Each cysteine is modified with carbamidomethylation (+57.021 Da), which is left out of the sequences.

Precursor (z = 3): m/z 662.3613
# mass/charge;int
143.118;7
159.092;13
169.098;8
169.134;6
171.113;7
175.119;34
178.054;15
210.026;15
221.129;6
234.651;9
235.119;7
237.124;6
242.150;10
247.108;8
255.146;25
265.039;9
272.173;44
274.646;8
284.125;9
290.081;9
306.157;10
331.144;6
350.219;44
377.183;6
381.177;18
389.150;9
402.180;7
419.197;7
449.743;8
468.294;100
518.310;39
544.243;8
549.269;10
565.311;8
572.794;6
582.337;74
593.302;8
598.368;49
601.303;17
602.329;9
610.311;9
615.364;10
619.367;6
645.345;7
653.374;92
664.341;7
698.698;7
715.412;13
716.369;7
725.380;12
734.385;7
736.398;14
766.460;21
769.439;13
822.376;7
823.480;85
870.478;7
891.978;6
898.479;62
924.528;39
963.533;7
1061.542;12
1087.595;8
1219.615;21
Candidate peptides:
#1 VIHPAPPGEYTGLANPVPR (almost certain)
Theoretical neutral mass: 1984.0530 Da
Precursor error: +4.5 ppm
Intensity explained: 76%
Backbone bonds with an ion: 13 of 18
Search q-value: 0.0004
Taxon: Candidatus Nitrospira
Stretches of unproven order: V1-H3, P4-A5, P7-G8, P16-V17
What each peak is: 143.118: internal GL-CO, 169.098: internal PA, 171.113: internal GL, 175.119: y1+, 234.651: y4++, 235.119: internal HP, 242.150: internal GLA, 255.146: y2-NH3+, 272.173: y2+, 284.125: internal PGE, 306.157: internal HPA, 350.219: b3+, 381.177: internal PPGE, 449.743: b9++, 468.294: y4+, 518.310: b5+, 544.243: internal PPGEY, 549.269: internal PAPPGE, 565.311: y5-NH3+, 572.794: b11-H2O++, 582.337: y5+, 601.303: b12-H2O++, 610.311: b12++, 615.364: b6+, 653.374: y6+, 725.380: y14-H2O++, 734.385: y14++, 766.460: y7+, 769.439: b8+, 823.480: y8+, 898.479: b9+, 924.528: y9+, 1061.542: b10+, 1087.595: y10+, 1219.615: b12+

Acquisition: The sample was taken from Candidatus Nitrospira inopinata. The proteins had been digested by trypsin. Fragmentation: HCD; instrument: Q Exactive HF.